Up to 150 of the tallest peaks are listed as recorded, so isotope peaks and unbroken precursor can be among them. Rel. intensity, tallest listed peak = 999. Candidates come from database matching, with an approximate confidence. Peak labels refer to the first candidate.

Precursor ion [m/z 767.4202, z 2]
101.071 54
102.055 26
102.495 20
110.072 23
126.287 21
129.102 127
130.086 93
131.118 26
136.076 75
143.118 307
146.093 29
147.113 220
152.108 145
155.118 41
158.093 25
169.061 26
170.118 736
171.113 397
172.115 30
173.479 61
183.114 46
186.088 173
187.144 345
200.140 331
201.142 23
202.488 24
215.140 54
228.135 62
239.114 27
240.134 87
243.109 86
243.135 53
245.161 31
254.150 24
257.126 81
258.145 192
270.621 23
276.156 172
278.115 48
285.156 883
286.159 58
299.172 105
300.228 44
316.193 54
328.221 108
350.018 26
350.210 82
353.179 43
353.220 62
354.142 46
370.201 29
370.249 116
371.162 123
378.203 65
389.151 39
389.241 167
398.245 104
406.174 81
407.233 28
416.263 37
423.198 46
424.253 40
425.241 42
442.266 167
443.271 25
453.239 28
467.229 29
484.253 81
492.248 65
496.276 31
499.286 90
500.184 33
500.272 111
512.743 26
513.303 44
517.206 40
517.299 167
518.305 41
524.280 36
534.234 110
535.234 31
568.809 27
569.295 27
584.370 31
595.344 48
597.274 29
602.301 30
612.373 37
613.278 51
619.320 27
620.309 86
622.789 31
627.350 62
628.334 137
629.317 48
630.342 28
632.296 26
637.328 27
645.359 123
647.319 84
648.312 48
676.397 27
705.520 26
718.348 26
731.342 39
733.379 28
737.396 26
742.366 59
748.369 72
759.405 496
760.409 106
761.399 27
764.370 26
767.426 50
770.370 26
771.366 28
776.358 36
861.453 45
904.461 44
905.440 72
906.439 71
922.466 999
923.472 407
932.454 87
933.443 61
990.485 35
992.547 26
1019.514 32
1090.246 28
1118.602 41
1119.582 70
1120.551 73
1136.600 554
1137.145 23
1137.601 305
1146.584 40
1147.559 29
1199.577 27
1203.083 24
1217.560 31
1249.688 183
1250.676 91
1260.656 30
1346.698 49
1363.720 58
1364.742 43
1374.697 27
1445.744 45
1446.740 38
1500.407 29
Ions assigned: 147.11 [y(1) +K], 276.16 [y(2) +E], 389.24 [y(3) +L], 517.30 [y(4) +Q], 645.36 [y(5) +Q], 759.41 [y(6) +N], 922.47 [y(7) +Y], 1136.60 [y(8) +K[+86.0368]], 1249.69 [y(9) +L], 1363.72 [y(10) +N], 171.11 [b(2) +VA], 285.16 [b(3) +N], 398.25 [b(4) +L], 612.37 [b(5) +K[+86.0368]], 129.10 [y(1)-H2O], 130.09 [y(1)-NH3], 258.15 [y(2)-H2O], 499.29 [y(4)-H2O], 500.27 [y(4)-NH3], 627.35 [y(5)-H2O], 628.33 [y(5)-NH3], 904.46 [y(7)-H2O], 905.44 [y(7)-NH3], 1346.70 [y(10)-NH3], 595.34 [b(5)-NH3], 143.12 [a(2)], 370.25 [a(4)], 158.09 [internal-AN-CO], 186.09 [internal-AN], 200.14 [internal-NL-CO], 215.14 [internal-LE-CO], 228.14 [internal-NL], 243.11 [internal-NQ], 243.14 [internal-LE], 257.13 [internal-QQ], 278.12 [internal-YN], 299.17 [internal-ANL], 300.23 [internal-LK[+86.0368]-CO], 328.22 [internal-LK[+86.0368]], 350.21 [internal-K[+86.0368]Y-CO], 378.20 [internal-K[+86.0368]Y], 406.17 [internal-YNQ], 442.27 [internal-NLK[+86.0368]], 484.25 [internal-NQQL], 492.25 [internal-K[+86.0368]YN], 513.30 [internal-ANLK[+86.0368]], 534.23 [internal-YNQQ], 620.31 [internal-K[+86.0368]YNQ], 101.07 [immonium Q], 102.06 [immonium E], 136.08 [immonium Y], 172.12 [b(2) iso1], 201.14 [internal-NL-CO iso1], 286.16 [b(3) iso1], 443.27 [internal-NLK[+86.0368] iso1], 518.31 [y(4) iso1], 535.23 [internal-YNQQ iso1], 760.41 [y(6) iso1], 906.44 [y(7)-NH3 iso1], 923.47 [y(7) iso1], 1137.60 [y(8) iso1]
Rank 1: VANLK[+86.0368]YNQQLEK - highly likely
Elemental formula: C68H112N18O22
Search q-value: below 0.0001
Protein: ERC protein 2 (Erc2, Q6PH08)
Location: 765-776
Protein's organism: Mus musculus
Measured neutral mass: 1532.826 Da

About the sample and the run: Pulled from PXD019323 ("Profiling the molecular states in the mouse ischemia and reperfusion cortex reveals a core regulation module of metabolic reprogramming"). Species of origin: Mus musculus. Brain tissue lysed in 8 M urea, reduced, alkylated, trypsin digested; lactylpeptides enriched with pan anti-lactyllysine antibody beads; nanoLC (EASY-nLC 1000, 15 cm C18) on Q Exactive Plus, DDA top 12. The peptides come from proteins digested with trypsin. The measurements used Q Exactive Plus as the mass spectrometer and HCD for fragmentation.